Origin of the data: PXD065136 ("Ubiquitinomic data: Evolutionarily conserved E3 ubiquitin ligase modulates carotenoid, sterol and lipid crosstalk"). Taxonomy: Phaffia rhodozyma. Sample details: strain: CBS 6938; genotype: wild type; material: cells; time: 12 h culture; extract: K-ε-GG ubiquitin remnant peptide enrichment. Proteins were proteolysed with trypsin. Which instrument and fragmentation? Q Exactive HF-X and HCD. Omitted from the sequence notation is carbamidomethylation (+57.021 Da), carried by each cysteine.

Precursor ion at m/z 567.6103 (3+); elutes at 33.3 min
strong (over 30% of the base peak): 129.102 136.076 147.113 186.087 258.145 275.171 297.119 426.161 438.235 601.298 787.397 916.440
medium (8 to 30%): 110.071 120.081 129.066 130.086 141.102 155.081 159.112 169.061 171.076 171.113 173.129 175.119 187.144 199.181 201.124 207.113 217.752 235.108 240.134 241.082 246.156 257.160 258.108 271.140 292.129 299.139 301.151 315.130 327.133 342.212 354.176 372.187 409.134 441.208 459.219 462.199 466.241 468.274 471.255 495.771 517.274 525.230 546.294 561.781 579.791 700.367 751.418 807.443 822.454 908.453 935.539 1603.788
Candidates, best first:
#1 EGQEVK[GG]ESVYYQK (prob. 99%)
Elemental formula: C74H113N19O27 | Explained intensity: 65% | Backbone bonds with an ion: 9 of 12 | Precursor neutral mass: 1699.809 Da | Stretches of unproven order: E1-Q3, E4-V5
Assignments:
m/z 129.10: y1-H2O
m/z 130.09: y1-NH3
m/z 136.08: immonium Y
m/z 147.11: y1
m/z 169.06: b2-H2O
m/z 186.09: GQ internal
m/z 257.16: y2-H2O
m/z 258.11: QE internal
m/z 258.15: y2-NH3
m/z 275.17: y2
m/z 292.13: YQ internal
m/z 297.12: b3-H2O
m/z 299.14: YY-CO internal
m/z 301.15: y4^2
m/z 315.13: b3
m/z 327.13: YY internal
m/z 342.21: VK[GG] internal
m/z 354.18: K[GG]E-H2O internal
m/z 372.19: K[GG]E internal
m/z 426.16: b4-H2O
m/z 438.24: y3
m/z 441.21: K[GG]ES-H2O internal
m/z 459.22: K[GG]ES internal
m/z 471.26: EVK[GG] internal
m/z 525.23: b5-H2O
m/z 579.79: y8^2
m/z 601.30: y4
m/z 700.37: y5
m/z 787.40: y6
m/z 916.44: y7